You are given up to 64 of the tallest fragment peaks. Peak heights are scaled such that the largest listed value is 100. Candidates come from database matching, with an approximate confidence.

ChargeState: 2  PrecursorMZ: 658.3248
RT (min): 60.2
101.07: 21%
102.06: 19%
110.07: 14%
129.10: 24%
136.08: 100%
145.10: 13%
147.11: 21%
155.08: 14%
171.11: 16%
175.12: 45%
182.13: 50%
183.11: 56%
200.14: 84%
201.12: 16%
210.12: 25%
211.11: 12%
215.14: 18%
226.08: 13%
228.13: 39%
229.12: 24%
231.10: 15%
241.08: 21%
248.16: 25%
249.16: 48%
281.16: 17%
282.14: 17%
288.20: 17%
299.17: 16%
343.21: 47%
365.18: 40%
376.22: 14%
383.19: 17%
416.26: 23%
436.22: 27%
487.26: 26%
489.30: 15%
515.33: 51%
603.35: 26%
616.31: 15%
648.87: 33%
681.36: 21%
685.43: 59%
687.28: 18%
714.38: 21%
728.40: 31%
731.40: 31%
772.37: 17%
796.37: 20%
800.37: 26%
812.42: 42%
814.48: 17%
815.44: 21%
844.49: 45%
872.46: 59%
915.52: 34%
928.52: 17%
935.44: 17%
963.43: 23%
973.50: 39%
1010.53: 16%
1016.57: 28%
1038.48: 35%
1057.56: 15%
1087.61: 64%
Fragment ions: {"175.12": "y(1)", "288.20": "y(2)", "416.26": "y(3)", "515.33": "y(4)", "685.43": "y(6)", "814.48": "y(7)", "928.52": "y(8)", "1057.56": "y(9)", "241.08": "b(2)-H2O", "102.06": "a(1)", "231.10": "a(2)", "101.07": "imm(Q)"}
Peptide: EEENEGIVQLR (high)
Mods: none | Formula: C54H90N16O22 | Error: -4.9 ppm | Explained intensity: 17% | Backbone bonds with an ion: 8 of 10 | Protein's organism: Mus musculus
Looks chimeric with: QVATALQNLQTK [z=2] - y(1) 147.11, b(2) 228.13, y(2) 248.16, b(3) 299.17, y(3) 376.22, y(4) 489.30, y(5) 603.35, y(6) 731.40, y(7) 844.49, y(8) 915.52, y(9) 1016.57, y(10) 1087.61

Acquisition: The sample is from Mus musculus. Sample details: material: whole brain; genotype: wild type (Grb2 fl/fl control). Protease used: trypsin. MS2 spectra: HCD, acquired on Q Exactive Plus.